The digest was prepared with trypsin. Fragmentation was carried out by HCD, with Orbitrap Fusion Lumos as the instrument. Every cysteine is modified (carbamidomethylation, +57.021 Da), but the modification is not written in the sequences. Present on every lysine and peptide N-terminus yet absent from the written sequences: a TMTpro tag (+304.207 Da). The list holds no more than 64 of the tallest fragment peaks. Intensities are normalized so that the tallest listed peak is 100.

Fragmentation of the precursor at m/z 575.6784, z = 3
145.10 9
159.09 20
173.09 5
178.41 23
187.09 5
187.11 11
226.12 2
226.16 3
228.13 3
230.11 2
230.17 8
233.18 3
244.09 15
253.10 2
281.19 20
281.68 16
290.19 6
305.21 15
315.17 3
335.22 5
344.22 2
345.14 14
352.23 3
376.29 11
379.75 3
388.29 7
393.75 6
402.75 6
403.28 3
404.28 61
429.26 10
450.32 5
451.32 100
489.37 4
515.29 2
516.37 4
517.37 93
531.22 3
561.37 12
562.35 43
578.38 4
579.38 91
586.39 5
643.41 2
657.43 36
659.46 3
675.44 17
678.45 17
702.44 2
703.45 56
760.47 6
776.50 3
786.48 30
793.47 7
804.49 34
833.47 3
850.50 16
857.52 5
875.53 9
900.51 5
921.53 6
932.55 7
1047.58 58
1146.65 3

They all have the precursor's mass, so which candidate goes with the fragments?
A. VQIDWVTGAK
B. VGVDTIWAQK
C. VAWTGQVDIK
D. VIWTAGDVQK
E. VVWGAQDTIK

Choose D, VIWTAGDVQK. Totals of matched b and y ions: 6 for A, 6 for B, 3 for C, 16 for D and 3 for E.

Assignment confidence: high, 99%
Matched peaks:
145.10	internal TA-CO
159.09	immonium W
173.09	internal TA
226.16	y1^2
228.13	internal VQ
230.11	internal TAG
244.09	internal AGD
281.68	y2-NH3^2
290.19	y2^2
305.21	whole tag
345.14	internal TAGD
376.29	a1
404.28	b1
451.32	y1
489.37	a2
517.37	b2
561.37	y2-H2O
562.35	y2-NH3
579.38	y2
678.45	y3
703.45	b3
776.50	a4
786.48	b4-H2O
793.47	y4
804.49	b4
833.47	y5-NH3
850.50	y5
857.52	b5-H2O
875.53	b5
921.53	y6
932.55	b6
1047.58	b7
1146.65	b8